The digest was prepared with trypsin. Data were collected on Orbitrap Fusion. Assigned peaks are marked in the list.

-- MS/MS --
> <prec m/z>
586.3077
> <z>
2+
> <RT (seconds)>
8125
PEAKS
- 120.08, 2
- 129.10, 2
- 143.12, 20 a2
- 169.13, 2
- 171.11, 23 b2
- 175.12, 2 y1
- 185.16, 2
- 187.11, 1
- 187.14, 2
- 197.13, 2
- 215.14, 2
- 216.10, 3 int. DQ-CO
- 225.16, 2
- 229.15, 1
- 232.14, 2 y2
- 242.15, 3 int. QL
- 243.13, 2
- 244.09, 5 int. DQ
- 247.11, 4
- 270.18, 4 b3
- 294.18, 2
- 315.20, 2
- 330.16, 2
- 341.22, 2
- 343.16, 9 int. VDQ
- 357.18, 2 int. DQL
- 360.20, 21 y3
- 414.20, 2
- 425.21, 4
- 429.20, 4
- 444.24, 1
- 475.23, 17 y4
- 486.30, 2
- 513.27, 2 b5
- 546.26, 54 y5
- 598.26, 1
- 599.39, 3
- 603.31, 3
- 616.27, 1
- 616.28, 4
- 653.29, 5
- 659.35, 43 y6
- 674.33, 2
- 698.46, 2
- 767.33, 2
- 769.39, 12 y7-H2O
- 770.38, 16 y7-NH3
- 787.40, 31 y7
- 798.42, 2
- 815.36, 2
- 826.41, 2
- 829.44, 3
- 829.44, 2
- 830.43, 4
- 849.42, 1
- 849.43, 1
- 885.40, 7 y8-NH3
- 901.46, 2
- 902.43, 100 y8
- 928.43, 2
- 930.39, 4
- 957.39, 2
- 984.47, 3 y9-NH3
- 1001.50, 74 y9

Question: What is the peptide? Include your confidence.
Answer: AVVDQLADQGR (confidence 0.99)

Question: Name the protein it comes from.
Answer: Mannose-1-phosphate guanylyltransferase (APY09_05215, A0A0V8RRZ1), residues 358 to 368; the same sequence is also encoded elsewhere (other genes: 1).

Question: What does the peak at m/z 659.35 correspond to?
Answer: m/z 659.35 is y6: the last 6 residues (LADQGR), charge 1+.

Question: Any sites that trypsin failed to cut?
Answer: Missed sites: 0.

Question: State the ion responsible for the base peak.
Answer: What appears at m/z 902.43 is y8, namely the last 8 residues (DQLADQGR), charge 1+.